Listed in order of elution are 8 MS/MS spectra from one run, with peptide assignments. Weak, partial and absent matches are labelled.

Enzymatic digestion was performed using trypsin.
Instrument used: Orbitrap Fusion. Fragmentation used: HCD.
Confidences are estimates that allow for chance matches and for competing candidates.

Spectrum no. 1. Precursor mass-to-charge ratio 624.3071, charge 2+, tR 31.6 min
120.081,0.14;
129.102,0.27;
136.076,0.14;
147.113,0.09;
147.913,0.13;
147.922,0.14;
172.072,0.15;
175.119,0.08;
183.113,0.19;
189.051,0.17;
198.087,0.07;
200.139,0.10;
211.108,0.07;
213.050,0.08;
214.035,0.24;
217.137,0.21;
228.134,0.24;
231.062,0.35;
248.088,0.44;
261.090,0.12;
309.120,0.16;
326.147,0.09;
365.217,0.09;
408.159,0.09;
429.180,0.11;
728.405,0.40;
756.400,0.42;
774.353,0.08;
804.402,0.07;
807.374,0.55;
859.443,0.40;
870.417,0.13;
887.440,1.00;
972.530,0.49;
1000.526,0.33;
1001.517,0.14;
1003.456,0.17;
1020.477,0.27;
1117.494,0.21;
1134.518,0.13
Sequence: INTDRGVMLND [99%]
Molecular formula: C50H86N16O19S; Cleavages seen: 6 of 10; Taxon: Beta vulgaris; Residues the ladder does not order: T3-D4, R5-V7, N10-D11
Annotated peaks: a2 (200.139) | b2-NH3 (211.108) | b2 (228.134) | y2-NH3 (231.062) | y2 (248.088) | a7 (728.405) | b7 (756.400) | y7 (804.402) | a8 (859.443) | b8-NH3 (870.417) | b8 (887.440) | a9 (972.530) | b9 (1000.526) | y9-NH3 (1003.456) | y9 (1020.477) | y10-NH3 (1117.494) | y10 (1134.518)

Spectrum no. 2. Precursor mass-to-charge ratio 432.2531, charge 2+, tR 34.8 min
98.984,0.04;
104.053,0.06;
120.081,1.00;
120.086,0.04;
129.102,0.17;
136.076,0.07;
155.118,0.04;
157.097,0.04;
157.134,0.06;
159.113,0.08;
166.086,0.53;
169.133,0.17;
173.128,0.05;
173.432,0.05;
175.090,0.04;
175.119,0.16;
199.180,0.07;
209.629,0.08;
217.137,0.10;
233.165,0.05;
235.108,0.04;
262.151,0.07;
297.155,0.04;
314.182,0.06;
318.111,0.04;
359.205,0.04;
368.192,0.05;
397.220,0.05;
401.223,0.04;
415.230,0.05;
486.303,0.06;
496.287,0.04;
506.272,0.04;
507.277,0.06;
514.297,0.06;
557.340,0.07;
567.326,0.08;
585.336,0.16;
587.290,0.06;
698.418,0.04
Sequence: KGQTVAIF [99%]
Molecular formula: C40H66N10O11; Cleavages seen: 5 of 7; Taxon: Beta vulgaris; Residues the ladder does not order: K1-Q3
Annotated peaks: imm F (120.081) | y1 (166.086) | b3-NH3 (297.155) | b3 (314.182) | b4-H2O (397.220) | b4 (415.230) | a5 (486.303) | b5-H2O (496.287) | b5 (514.297) | a6 (557.340) | b6-H2O (567.326) | b6 (585.336) | b7 (698.418)

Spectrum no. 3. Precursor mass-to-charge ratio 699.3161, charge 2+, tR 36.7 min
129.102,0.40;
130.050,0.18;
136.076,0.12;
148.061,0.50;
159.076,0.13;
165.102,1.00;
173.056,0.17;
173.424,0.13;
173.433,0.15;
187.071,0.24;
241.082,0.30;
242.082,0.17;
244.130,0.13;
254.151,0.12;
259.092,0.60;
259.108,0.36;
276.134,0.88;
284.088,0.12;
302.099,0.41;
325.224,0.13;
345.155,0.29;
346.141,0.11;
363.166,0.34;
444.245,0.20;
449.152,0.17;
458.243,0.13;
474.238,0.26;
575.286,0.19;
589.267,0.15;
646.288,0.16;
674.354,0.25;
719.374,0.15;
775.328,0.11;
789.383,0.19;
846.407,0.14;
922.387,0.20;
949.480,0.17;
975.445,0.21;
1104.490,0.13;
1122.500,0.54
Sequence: FQSIKDMVN[Deamidated]GEE [98%]
Molecular formula: C59H92N14O23S; Cleavages seen: 6 of 11; Taxon: Beta vulgaris; Residues the ladder does not order: F1-Q2, K5-D6, M7-V8, N9-E11
Annotated peaks: y1-H2O (130.050) | y1 (148.061) | int(GE-CO) (159.076) | int(N[Deamidated]G) (173.056) | int(GE) (187.071) | int(KD) (244.130) | y2-H2O (259.092) | b2-NH3 (259.108) | b2 (276.134) | int(N[Deamidated]GE-H2O) (284.088) | int(N[Deamidated]GE) (302.099) | b3-H2O (345.155) | b3-NH3 (346.141) | b3 (363.166) | int(SIKD) (444.245) | y4 (449.152) | b4-H2O (458.243) | int(KDMV) (474.238) | b6 (719.374) | y8 (922.387) | b8 (949.480) | y10 (1122.500)

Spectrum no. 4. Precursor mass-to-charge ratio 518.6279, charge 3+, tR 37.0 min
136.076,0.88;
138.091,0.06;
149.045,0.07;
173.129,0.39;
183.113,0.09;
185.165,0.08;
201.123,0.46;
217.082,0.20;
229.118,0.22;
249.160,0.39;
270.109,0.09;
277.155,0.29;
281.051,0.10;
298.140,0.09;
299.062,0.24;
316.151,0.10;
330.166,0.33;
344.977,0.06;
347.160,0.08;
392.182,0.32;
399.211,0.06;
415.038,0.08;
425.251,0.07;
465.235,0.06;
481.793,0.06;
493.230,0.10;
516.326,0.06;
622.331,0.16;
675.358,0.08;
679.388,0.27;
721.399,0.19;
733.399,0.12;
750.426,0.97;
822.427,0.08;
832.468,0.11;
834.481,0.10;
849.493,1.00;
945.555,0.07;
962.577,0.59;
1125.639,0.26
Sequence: VNNVYLVAYRVGGK picked at isotope +2 [90%]
Molecular formula: C71H114N20O19; Cleavages seen: 6 of 13; Taxon: Beta vulgaris; Residues the ladder does not order: V1-V4, R10-K14
Annotated peaks: imm Y (136.076) | int(YL-CO) (249.160) | int(YL) (277.155) | y8²⁺ (425.251) | y9²⁺ (481.793) | y5 (516.326) | y6 (679.388) | y7-NH3 (733.399) | y7 (750.426) | y8-NH3 (832.468) | y8 (849.493) | y9-NH3 (945.555) | y9 (962.577) | y10 (1125.639)

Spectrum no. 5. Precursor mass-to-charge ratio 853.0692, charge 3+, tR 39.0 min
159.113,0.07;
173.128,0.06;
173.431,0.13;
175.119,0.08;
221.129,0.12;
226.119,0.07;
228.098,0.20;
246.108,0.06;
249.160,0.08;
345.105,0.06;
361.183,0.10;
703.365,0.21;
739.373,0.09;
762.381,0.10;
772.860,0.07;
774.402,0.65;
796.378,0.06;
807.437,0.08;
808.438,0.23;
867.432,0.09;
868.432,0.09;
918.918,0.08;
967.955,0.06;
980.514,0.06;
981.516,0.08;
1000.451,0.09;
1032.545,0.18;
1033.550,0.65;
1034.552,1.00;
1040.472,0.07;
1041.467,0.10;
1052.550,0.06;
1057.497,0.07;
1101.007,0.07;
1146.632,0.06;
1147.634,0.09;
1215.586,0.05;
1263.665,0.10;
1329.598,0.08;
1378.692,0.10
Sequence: STGISLYYQM[Oxidation]TDEALQSYKGER picked at isotope +1 [90%]
Molecular formula: C110H170N28O40S; Cleavages seen: 6 of 21; Taxon: Beta vulgaris; Residues the ladder does not order: S1-G3, I4-A14, S17-K19, G20-E21
Annotated peaks: y1 (175.119) | b3-H2O (228.098) | b3 (246.108) | y3 (361.183) | y6 (739.373) | y7 (867.432) | y7 iso1 (868.432) | y8 (980.514) | y8 iso1 (981.516) | y9-H2O (1033.550) | y9-H2O iso1 (1034.552)

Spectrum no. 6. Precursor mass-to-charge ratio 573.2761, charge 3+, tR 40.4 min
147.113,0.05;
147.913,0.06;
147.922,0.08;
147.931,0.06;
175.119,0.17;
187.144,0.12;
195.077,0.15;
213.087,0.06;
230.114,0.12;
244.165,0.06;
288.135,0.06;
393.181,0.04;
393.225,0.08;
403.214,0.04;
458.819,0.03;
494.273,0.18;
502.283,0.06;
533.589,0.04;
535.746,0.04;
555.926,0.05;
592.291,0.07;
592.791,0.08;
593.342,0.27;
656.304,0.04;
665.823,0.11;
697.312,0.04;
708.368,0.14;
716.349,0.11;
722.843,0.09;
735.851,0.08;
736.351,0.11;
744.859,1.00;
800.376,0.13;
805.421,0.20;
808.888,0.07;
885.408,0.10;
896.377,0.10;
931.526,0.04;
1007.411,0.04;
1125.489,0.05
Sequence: TQGTFLNEPDVTFAR and a sodium ion in place of a proton (+21.982 Da), position not fixed by the fragments [90%]
Taxon: Beta vulgaris
Annotated peaks: y1 (175.119) | b2-NH3 (213.087) | b2 (230.114) | y3 (393.225) | y7²⁺ (403.214) | y4 (494.273) | y9²⁺ (535.746) | y10²⁺ (592.291) | y10²⁺ iso1 (592.791) | y5 (593.342) | y11²⁺ (665.823) | y6 (708.368) | y12²⁺ (716.349) | y13-H2O²⁺ (735.851) | y13-NH3²⁺ (736.351) | y13²⁺ (744.859) | y14-NH3²⁺ (800.376) | y7 (805.421) | y14²⁺ (808.888) | b8-NH3 (896.377) | b10 (1125.489)

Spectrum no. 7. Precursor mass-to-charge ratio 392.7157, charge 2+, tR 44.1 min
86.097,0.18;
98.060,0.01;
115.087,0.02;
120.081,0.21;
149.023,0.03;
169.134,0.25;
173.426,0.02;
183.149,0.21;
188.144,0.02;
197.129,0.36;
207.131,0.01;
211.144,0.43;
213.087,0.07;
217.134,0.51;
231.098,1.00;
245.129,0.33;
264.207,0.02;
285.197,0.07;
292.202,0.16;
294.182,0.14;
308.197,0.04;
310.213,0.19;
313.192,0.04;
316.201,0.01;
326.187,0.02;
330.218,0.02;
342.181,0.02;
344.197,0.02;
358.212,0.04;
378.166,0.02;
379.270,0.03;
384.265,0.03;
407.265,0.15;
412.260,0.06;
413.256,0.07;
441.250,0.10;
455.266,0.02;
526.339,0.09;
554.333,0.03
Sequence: IPVPFPD [80%]; or other [20%]
Annotated peaks: imm L/I (86.097) | imm F (120.081) | int(PV-CO) (169.134) | a2 (183.149) | int(PV) (197.129) | b2 (211.144) | y2-H2O (213.087) | int(PF-CO) (217.134) | y2 (231.098) | int(PF) (245.129) | b3-H2O (292.202) | int(PVP) (294.182) | b3 (310.213) | int(PFP) (342.181) | int(VPF) (344.197) | y3 (378.166) | a4 (379.270) | b4 (407.265) | int(PVPF) (441.250) | a5 (526.339) | b5 (554.333)

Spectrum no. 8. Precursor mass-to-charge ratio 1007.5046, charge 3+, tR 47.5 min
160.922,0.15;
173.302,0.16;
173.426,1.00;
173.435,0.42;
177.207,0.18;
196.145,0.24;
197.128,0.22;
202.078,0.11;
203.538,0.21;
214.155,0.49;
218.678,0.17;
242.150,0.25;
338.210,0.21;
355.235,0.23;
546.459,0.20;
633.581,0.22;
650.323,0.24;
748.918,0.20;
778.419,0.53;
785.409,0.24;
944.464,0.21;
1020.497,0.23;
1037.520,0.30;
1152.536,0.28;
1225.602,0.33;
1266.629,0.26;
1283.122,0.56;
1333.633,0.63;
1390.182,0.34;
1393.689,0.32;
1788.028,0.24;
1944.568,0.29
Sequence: QLITDLEEVDEVN[Deamidated]KQLDQMGYNIGVR [70%]; or other [30%]
Annotated peaks: a2 (214.155) | b2 (242.150) | b3-NH3 (338.210) | b3 (355.235) | y7 (778.419) | y9-NH3 (1020.497) | y9 (1037.520) | y10 (1152.536) | y21²⁺ (1225.602) | y22²⁺ (1283.122) | y23²⁺ (1333.633) | y24²⁺ (1390.182) | y12 (1393.689)